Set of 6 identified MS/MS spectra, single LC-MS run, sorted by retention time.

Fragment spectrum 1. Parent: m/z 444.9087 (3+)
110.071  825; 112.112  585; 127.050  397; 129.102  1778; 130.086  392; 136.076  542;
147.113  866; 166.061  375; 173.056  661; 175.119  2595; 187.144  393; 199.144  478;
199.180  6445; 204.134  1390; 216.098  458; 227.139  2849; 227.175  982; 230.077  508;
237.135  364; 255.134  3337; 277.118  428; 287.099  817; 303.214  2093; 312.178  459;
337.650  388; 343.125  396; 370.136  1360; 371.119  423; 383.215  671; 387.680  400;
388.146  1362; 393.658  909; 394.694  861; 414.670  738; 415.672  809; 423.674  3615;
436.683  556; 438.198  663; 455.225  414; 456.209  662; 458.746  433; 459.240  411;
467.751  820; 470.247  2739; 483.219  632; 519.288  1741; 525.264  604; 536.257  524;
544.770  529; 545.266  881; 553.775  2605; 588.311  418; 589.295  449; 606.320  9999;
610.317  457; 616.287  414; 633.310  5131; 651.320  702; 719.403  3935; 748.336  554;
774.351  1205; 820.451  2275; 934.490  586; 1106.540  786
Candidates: {"LIGDNTISSEKR": "99%"}
Theoretical neutral mass: 1331.7045 Da | Explained intensity: 52%
Ion assignments: y1 +R 175.119; y2 +K 303.214; y4 +SE 519.288; y5 +S 606.320; y6 +I 719.403; y7 +T 820.451; y8 +N 934.490; y8++ 467.751; y9++ +D 525.264; y10 +G 1106.540; y10++ 553.775; y11++ +I 610.317; b2 +LI 227.175; y5-H2O 588.311; y5-NH3 589.295; y8-H2O++ 458.746; y8-NH3++ 459.240; y10-H2O++ 544.770; y10-NH3++ 545.266; a2 199.180; GD internal 173.056; NT internal 216.098; DN internal 230.077; GDN internal 287.099; GDNT internal 388.146

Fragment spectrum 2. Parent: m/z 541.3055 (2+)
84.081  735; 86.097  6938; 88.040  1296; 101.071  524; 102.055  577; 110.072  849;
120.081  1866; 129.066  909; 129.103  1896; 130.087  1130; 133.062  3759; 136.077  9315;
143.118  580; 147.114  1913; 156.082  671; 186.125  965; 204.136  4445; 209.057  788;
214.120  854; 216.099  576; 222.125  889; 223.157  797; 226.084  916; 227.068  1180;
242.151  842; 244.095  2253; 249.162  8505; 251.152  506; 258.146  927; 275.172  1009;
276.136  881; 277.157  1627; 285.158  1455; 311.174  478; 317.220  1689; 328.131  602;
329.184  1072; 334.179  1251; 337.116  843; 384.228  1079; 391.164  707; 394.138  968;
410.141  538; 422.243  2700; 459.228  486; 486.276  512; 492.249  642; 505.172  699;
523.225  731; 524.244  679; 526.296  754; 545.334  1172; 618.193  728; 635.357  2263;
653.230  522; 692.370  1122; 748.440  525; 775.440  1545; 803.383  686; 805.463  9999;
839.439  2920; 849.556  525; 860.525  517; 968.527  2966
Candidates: {"LYGINVFQK": "99%"}
Theoretical neutral mass: 1080.5968 Da | Explained intensity: 59%
Ion assignments: y1 +K 147.114; y2 +Q 275.172; y3 +F 422.243; y5 +NV 635.357; y6 +I 748.440; y7 +G 805.463; y8 +Y 968.527; b2 +LY 277.157; b3 +G 334.179; y1-H2O 129.103; y1-NH3 130.087; y2-NH3 258.146; a2 249.162; NV-CO internal 186.125; NV internal 214.120; FQ internal 276.136; GIN internal 285.158; GINV internal 384.228; K-NH3 immonium 84.081; L/I immonium 86.097; Q immonium 101.071; F immonium 120.081; Y immonium 136.077

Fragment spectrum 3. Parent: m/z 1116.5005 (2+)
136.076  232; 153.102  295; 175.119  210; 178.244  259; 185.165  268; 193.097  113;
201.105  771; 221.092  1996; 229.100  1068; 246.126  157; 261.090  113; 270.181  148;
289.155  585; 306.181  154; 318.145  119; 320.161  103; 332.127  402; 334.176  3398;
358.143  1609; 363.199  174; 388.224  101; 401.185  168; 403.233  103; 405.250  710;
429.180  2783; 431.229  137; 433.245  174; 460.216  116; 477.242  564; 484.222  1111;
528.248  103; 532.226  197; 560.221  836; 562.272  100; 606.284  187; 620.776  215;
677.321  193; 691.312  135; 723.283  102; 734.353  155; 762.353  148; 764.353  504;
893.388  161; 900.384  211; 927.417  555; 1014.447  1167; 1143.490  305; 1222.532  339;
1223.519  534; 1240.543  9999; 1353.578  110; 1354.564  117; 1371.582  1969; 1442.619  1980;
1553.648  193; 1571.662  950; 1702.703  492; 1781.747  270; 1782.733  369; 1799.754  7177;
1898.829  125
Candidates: {"YGLVPMEAMPESYSAENTSR": "99%"}
Theoretical neutral mass: 2230.9875 Da | Explained intensity: 91%
Ion assignments: y1 +R 175.119; y3 +TS 363.199; y4 +N 477.242; y5 +E 606.284; y6 +A 677.321; y7 +S 764.353; y8 +Y 927.417; y9 +S 1014.447; y10 +E 1143.490; y11 +P 1240.543; y11++ 620.776; y12 +M 1371.582; y13 +A 1442.619; y14 +E 1571.662; y15 +M 1702.703; y16 +P 1799.754; y16++ 900.384; y17 +V 1898.829; b2 +YG 221.092; b3 +L 334.176; b4 +V 433.245; y4-NH3 460.216; y11-H2O 1222.532; y11-NH3 1223.519; y12-H2O 1353.578; y12-NH3 1354.564; y14-H2O 1553.648; y16-H2O 1781.747; y16-NH3 1782.733; a2 193.097; a3 306.181; a4 405.250; PM-CO internal 201.105; PM internal 229.100; ME internal 261.090; GLV internal 270.181; MEA internal 332.127; PME internal 358.143; PMEA internal 429.180; PMEAM internal 560.221; Y immonium 136.076

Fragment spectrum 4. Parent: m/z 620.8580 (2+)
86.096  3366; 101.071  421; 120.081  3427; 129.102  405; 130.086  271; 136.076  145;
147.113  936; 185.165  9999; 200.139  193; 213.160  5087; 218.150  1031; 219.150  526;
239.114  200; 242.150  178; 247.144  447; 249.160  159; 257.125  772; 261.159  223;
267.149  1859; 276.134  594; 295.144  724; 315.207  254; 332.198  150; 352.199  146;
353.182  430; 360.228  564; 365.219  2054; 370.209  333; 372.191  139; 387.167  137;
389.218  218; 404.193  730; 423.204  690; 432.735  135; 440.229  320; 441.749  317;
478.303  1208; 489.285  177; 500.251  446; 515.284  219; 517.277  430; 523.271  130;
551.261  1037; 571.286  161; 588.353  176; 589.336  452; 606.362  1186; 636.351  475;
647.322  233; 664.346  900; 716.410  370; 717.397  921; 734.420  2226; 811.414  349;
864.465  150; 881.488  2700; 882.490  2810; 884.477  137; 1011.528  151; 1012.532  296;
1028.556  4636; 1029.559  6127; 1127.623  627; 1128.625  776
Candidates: {"IVFFQQIFAK": "99%"}
Theoretical neutral mass: 1239.7016 Da | Explained intensity: 82%
Ion assignments: y1 +K 147.113; y2 +A 218.150; y3 +F 365.219; y4 +I 478.303; y5 +Q 606.362; y6 +Q 734.420; y7 +F 881.488; y8 +F 1028.556; y9 +V 1127.623; b2 +IV 213.160; b3 +F 360.228; y1-H2O 129.102; y1-NH3 130.086; y2-H2O 200.139; y5-NH3 589.336; y6-NH3 717.397; y7-NH3 864.465; y7-NH3++ 432.735; y8-NH3 1011.528; b4-H2O 489.285; a2 185.165; VF-CO internal 219.150; QI internal 242.150; VF internal 247.144; QQ internal 257.125; IF internal 261.159; FF-CO internal 267.149; FQ internal 276.134; FF internal 295.144; IFA internal 332.198; QQI internal 370.209; QIF internal 389.218; FQQ internal 404.193; FFQ internal 423.204; FQQI internal 517.277; FFQQ internal 551.261; L/I immonium 86.096; Q immonium 101.071; F immonium 120.081; y7 M+1 882.490; y9 M+1 1128.625

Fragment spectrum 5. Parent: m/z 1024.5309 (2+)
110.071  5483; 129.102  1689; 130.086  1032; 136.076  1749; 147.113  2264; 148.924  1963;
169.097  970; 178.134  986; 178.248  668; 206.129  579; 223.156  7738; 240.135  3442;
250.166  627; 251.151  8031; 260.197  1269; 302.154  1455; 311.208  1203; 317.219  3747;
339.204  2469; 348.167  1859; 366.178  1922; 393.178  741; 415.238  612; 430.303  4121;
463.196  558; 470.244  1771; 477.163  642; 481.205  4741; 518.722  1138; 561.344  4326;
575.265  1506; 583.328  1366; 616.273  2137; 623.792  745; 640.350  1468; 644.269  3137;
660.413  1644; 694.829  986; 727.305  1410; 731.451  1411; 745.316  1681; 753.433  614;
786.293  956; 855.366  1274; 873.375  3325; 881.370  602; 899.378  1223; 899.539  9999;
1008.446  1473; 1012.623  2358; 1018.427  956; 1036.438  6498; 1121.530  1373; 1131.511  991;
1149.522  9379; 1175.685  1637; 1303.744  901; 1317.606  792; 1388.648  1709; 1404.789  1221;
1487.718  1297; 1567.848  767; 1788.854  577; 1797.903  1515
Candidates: {"HLDDYTQYLPAAVMLGLK": "99%"}
Theoretical neutral mass: 2047.0448 Da | Explained intensity: 91%
Ion assignments: y1 +K 147.113; y2 +L 260.197; y3 +G 317.219; y4 +L 430.303; y5 +M 561.344; y6 +V 660.413; y7 +A 731.451; y9 +PA 899.539; y10 +L 1012.623; y11 +Y 1175.685; y12 +Q 1303.744; y13 +T 1404.789; y14 +Y 1567.848; y16 +DD 1797.903; b2 +HL 251.151; b3 +D 366.178; b4 +D 481.205; b5 +Y 644.269; b6 +T 745.316; b7 +Q 873.375; b8 +Y 1036.438; b9 +L 1149.522; b9++ 575.265; b10++ +P 623.792; b11 +A 1317.606; b12 +A 1388.648; b12++ 694.829; b13 +V 1487.718; b16 +MLG 1788.854; y1-H2O 129.102; y1-NH3 130.086; b3-H2O 348.167; b4-H2O 463.196; b6-H2O 727.305; b7-H2O 855.366; b8-H2O 1018.427; b9-H2O 1131.511; a2 223.156; a5 616.273; a8 1008.446; a9 1121.530; PA internal 169.097; PAA internal 240.135; AVM internal 302.154; PAAV internal 339.204; YTQ internal 393.178; AVML internal 415.238; PAAVM internal 470.244; PAAVML internal 583.328; H immonium 110.071; Y immonium 136.076

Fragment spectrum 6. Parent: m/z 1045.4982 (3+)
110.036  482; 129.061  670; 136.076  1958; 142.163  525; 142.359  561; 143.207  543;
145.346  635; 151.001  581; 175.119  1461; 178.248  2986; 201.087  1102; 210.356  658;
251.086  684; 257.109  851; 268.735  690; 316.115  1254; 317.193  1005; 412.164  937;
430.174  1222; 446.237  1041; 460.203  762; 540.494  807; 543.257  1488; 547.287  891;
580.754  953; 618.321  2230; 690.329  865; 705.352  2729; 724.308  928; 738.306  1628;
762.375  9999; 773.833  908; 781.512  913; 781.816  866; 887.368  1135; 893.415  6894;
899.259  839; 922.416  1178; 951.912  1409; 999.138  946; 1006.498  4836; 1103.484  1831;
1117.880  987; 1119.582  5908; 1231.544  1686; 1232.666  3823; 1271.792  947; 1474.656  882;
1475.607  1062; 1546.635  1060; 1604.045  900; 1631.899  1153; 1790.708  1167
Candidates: {"EYHLFSYYGAEDAENIIILMGSATEAAR": "99%"}
Theoretical neutral mass: 3133.4703 Da | Explained intensity: 73%
Ion assignments: y1 +R 175.119; y3 +AA 317.193; y4 +E 446.237; y5 +T 547.287; y6 +A 618.321; y7 +S 705.352; y8 +G 762.375; y9 +M 893.415; y10 +L 1006.498; y11 +I 1119.582; y12 +I 1232.666; b3 +EYH 430.174; b4 +L 543.257; b5 +F 690.329; b8 +SYY 1103.484; b9++ +G 580.754; b10 +A 1231.544; b12 +ED 1475.607; b12++ 738.306; b13 +A 1546.635; b13++ 773.833; b16++ +ENI 951.912; b3-H2O 412.164; b7-H2O 922.416; AE internal 201.087; AED internal 316.115; Y immonium 136.076

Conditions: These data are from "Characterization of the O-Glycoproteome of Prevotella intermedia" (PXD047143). The sample analysed here came from Prevotella intermedia ATCC 25611 = DSM 20706. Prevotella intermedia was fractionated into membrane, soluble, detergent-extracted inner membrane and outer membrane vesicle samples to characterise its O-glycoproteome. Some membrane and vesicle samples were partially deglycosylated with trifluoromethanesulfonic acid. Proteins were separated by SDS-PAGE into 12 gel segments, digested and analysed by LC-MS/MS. The digestion used trypsin. Instrument for these spectra: Orbitrap Fusion Lumos.